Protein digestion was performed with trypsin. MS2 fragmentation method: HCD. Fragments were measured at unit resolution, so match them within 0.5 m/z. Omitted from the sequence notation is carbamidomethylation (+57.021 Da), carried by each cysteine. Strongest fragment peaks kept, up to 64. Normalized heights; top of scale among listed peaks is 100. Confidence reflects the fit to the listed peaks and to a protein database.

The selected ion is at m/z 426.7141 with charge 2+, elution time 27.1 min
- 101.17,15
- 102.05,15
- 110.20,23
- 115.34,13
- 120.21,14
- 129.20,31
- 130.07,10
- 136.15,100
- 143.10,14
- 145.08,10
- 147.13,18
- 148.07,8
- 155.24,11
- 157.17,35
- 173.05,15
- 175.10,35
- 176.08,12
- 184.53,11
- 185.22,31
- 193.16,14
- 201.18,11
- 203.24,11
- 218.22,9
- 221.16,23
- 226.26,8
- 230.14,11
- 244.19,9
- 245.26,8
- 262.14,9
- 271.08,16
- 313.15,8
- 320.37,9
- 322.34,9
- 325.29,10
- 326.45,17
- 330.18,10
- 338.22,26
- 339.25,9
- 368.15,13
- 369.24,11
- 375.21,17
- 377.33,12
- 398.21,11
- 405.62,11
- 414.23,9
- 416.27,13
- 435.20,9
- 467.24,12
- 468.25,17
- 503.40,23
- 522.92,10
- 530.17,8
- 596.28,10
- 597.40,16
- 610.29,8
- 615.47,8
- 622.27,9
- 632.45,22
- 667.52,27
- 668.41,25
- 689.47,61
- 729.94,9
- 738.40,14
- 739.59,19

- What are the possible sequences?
  YGEQLSR
Certainty: firm

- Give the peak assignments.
  y1 +R	175.10
y2 +S	262.14
y3 +L	375.21
y4 +Q	503.40
y5 +E	632.45
y6 +G	689.47
b2 +YG	221.16
y1-H2O	157.17
y2-H2O	244.19
b2-H2O	203.24
a2	193.16

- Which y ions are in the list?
  y1, y2, y3, y4, y5 and y6.